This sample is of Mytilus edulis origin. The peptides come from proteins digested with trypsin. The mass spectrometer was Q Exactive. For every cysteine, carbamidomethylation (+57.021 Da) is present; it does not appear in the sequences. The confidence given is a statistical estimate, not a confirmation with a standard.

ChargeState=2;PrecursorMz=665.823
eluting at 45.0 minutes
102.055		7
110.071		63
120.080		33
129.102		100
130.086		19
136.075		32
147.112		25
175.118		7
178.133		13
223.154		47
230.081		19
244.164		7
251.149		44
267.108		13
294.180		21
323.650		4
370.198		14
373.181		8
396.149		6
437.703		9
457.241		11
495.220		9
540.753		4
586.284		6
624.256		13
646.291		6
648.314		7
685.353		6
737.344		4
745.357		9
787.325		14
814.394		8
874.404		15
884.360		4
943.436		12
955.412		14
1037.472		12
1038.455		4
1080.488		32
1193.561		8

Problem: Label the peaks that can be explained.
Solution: 102.055: Imm-E, 110.071: Imm-H, 120.080: Imm-F, 129.102: y1-H2O, 130.086: y1-NH3, 136.075: Imm-Y, 147.112: y1, 223.154: a2, 251.149: b2, 267.108: int HE, 294.180: y2, 323.650: b5^2, 370.198: b3-H2O, 373.181: b6^2, 396.149: int HEE, 437.703: b7^2, 457.241: y3, 495.220: int HEEV, 540.753: y8^2, 586.284: y4, 646.291: b5, 685.353: y5, 745.357: b6, 814.394: y6, 874.404: b7, 943.436: y7, 1037.472: b8, 1080.488: y8, 1193.561: y9

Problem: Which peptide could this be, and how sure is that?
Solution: HLHEEVEYFK
Estimated confidence: high

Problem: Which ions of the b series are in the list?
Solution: b2, b5, b6, b7 and b8.

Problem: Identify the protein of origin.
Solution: EP protein (Q6UQ16), residues 95 to 104.